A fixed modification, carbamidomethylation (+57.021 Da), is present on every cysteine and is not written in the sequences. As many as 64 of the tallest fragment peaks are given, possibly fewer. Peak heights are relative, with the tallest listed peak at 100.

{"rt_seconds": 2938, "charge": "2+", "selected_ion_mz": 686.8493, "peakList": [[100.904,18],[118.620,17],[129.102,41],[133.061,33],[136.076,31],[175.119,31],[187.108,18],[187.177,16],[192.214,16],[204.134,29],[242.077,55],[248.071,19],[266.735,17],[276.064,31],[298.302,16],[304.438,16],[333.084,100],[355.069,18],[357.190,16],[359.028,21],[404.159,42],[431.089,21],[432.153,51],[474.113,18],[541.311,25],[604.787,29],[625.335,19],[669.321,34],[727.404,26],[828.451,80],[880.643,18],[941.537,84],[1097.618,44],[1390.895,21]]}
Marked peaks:
| m/z | ion |
|---|---|
| 204.134 | y2 +GK |
| 541.311 | y5 +HTV |
| 727.404 | y7 +SV |
| 828.451 | y8 +T |
| 941.537 | y9 +L |
| 1097.618 | y11 +GV |
| 276.064 | b2 +DC |
| 333.084 | b3 +G |
| 432.153 | b4 +V |
| 129.102 | y1-H2O |
| 187.108 | y2-NH3 |
| 604.787 | b12-H2O^2 |
| 248.071 | a2 |
| 404.159 | a4 |
ID: DCGVLTSVHTVGK
ID confidence: 99%
Calculated mass: 1371.6816 Da
Precursor mass error: +1.7 ppm
Explained intensity: 58%
Bond coverage: 7 of 12
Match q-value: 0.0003
Organism: Marchantia polymorpha
Stretches of unproven order: D1-C2, S7-V8, H9-V11, G12-K13

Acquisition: Sample origin: Marchantia polymorpha. The sample: run type: fraction series; material: thallus with rhizoids; pooled conditions: Tak-1, Tak-2, Mpfer-1, Mpmri-1; extract: strong cation exchange fractionation; fraction: SCX fraction 6. Proteins were proteolysed with trypsin. Spectra from Q Exactive Plus, fragmentation method HCD.